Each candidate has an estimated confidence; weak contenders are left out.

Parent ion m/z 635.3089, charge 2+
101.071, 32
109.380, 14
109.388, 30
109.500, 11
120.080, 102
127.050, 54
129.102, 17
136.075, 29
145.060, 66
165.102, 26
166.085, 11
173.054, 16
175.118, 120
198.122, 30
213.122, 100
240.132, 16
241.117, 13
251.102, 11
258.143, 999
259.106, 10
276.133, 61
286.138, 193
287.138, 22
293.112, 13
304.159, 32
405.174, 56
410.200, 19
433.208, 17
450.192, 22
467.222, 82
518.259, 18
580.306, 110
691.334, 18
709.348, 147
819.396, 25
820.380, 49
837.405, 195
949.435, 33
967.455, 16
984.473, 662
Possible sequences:
1. (cam)-DIFQEIYER (0.60)
2. D(cam)IFQEIYER (0.30)
Positional isomers that this scan does not fully resolve.
Peaks accounted for (top candidate):
175.118 y1
304.159 y2
467.222 y3
580.306 y4
709.348 y5
837.405 y6
984.473 y7
173.054 b1
286.138 b2
433.208 b3
450.192 y3-NH3
691.334 y5-H2O
819.396 y6-H2O
820.380 y6-NH3
410.200 y6-H2O^2
967.455 y7-NH3
145.060 a1
258.143 a2
276.133 internal-FQ
293.112 internal-YE
405.174 internal-FQE
518.259 internal-IFQE
101.071 imm Q
120.080 imm F
136.075 imm Y

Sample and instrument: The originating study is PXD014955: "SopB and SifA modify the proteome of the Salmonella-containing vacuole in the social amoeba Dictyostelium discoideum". Species listed for the study: Dictyostelium discoideum and Salmonella enterica subsp. enterica serovar Typhimurium str. 14028S. Conditions of this sample: fraction: gel slice 6. The digesting enzyme was trypsin. Tandem mass spectra were obtained on Q Exactive by means of HCD fragmentation.